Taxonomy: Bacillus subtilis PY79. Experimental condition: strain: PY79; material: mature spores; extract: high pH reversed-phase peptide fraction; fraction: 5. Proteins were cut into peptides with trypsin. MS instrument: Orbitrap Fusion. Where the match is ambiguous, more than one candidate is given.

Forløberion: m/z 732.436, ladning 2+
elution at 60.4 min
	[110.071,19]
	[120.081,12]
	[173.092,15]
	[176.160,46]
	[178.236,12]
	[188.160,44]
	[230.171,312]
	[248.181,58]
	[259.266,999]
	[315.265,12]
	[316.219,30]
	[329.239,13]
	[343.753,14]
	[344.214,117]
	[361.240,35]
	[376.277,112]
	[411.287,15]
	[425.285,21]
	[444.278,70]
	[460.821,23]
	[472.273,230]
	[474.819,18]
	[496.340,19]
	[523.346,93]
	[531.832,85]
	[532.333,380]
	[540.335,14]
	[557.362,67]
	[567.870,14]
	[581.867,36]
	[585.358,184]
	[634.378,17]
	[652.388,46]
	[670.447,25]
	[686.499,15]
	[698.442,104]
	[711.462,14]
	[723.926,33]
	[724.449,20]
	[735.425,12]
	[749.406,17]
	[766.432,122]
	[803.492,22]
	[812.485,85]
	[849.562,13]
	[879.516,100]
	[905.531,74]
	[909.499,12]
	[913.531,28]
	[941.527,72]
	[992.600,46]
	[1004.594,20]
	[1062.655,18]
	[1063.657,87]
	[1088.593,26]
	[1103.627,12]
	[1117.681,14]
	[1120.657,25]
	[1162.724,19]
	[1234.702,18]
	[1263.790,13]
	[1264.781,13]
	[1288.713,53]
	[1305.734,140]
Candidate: (tmt)-NQLINEFK(tmt)
How sure: very high, 99%
Modifications: a TMT 6/10/11-plex tag on the N-terminus and a TMT 6/10/11-plex tag on K8; Calculated mass: 1462.8550 Da; From protein: Small ribosomal subunit protein uS15 (rpsO, P21473); Taxon: Bacillus subtilis; Neutral mass: 1462.857 Da
Peaks accounted for: 376.28 y1; 523.35 y2; 652.39 y3; 766.43 y4; 879.52 y5; 992.60 y6; 1120.66 y7; 344.21 b1; 472.27 b2; 585.36 b3; 698.44 b4; 812.49 b5; 941.53 b6; 1088.59 b7; 634.38 y3-18; 749.41 y4-17; 1103.63 y7-17; 316.22 a1; 444.28 a2; 557.36 a3; 670.45 a4; 913.53 a6; 723.93 prec-17^2; 120.08 immonium F; 230.17 intact tag